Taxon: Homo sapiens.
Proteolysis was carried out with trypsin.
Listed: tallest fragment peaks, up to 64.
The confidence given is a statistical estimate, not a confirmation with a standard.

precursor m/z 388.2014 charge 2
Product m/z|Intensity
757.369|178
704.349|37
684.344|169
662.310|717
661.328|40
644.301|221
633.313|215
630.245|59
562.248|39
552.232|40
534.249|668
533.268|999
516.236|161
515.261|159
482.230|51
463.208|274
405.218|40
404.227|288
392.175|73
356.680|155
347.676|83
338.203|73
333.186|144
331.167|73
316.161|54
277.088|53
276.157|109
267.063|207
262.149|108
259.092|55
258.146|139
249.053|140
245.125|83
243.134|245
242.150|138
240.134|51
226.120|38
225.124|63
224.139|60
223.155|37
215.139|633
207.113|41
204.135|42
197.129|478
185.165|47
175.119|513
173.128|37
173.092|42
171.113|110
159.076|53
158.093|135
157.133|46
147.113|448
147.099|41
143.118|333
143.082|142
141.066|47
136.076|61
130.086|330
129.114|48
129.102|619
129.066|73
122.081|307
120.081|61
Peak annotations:
175.119	y1+
262.149	y2+
333.186	y3+
404.227	y4+
533.268	y5+
662.310	y6+
243.134	b2+
158.093	y1-NH3+
245.125	y2-NH3+
316.161	y3-NH3+
515.261	y5-H2O+
516.236	y5-NH3+
644.301	y6-H2O+
225.124	b2-H2O+
215.139	a2+
141.066	int AS-H2O
143.082	int AA
159.076	int AS
259.092	int EE
129.114	imm R
ID: LEEAASR
Certainty: 0.98
Mods: none | Molecular formula: C31H54N10O13 | Calculated monoisotopic mass: 774.3872 Da | Error: +1.4 ppm | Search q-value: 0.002